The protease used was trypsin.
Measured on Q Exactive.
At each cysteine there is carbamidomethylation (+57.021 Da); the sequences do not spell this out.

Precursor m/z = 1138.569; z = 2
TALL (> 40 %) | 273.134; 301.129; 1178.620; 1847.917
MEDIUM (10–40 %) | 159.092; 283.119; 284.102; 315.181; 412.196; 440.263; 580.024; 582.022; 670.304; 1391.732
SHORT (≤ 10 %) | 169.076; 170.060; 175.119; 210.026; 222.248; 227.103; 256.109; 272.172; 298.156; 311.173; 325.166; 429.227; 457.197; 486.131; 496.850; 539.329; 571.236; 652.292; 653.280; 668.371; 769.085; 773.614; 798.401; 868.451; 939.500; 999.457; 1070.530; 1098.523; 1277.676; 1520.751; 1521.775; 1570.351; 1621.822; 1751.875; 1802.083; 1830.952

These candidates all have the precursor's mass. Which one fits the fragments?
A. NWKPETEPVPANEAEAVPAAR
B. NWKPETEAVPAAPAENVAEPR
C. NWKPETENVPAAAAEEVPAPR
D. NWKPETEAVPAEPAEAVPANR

It's C: NWKPETENVPAAAAEEVPAPR.

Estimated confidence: 99%
Fragment matches:
mz,ion
175.119,y1
272.172,y2
440.263,y4
539.329,y5
668.371,y6
868.451,y8
939.500,y9
1178.620,y12
1277.676,y13
1391.732,y14
1621.822,y16
1847.917,y18
301.129,b2
429.227,b3
999.457,b8
1098.523,b9
283.119,b2-18
284.102,b2-17
412.196,b3-17
273.134,a2
1070.530,a9
227.103,internal PE
311.173,internal NVP
315.181,internal WK
457.197,internal PETE
571.236,internal PETEN
670.304,internal PETENV
159.092,imm. W